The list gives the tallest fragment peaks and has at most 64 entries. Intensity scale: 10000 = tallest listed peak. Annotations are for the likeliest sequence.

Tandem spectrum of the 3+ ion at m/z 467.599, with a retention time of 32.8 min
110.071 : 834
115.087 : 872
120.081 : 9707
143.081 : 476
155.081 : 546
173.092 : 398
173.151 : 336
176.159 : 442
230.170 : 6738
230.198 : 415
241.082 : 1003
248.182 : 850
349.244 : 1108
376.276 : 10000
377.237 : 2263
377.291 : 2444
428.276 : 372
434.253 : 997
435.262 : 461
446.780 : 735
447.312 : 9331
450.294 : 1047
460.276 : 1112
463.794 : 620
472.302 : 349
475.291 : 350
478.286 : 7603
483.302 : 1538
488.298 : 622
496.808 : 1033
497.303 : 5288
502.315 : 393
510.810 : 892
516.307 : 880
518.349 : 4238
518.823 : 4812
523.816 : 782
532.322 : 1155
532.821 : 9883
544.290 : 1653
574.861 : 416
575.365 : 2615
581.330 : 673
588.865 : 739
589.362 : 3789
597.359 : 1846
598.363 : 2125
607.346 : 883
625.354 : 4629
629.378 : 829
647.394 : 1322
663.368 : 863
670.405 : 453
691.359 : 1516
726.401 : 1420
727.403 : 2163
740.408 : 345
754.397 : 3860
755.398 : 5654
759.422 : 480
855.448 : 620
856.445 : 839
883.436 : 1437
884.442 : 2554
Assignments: y(1) +K(tmt) (376.28) | y(2) +A (447.31) | y(3) +A (518.35) | y(4) +E (647.39) | b(1) +(tmt)-F (377.24) | b(2) +T (478.29) | b(3) +F (625.35) | b(4) +E (754.40) | b(5) +E (883.44) | y(4)-H2O (629.38) | b(2)-H2O (460.28) | b(3)-H2O (607.35) | a(1) (349.24) | a(2) (450.29) | a(3) (597.36) | a(4) (726.40) | a(5) (855.45) | AA-CO internal (115.09) | AA internal (143.08) | immonium F (120.08) | whole tag (230.17)
Best hit: (tmt)-FTFEEAAK(tmt)
Confidence: 99%
Share of listed intensity explained: 52%; Bonds covered: 7 of 7; Order not fixed by the main ion series: none

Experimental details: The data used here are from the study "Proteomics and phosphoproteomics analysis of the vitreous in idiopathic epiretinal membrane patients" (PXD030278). The specimen is from Homo sapiens. Experimental condition: material: vitreous humor. Protease for the digest: trypsin. Mass spectrometer Orbitrap Exploris 480, fragmentation HCD.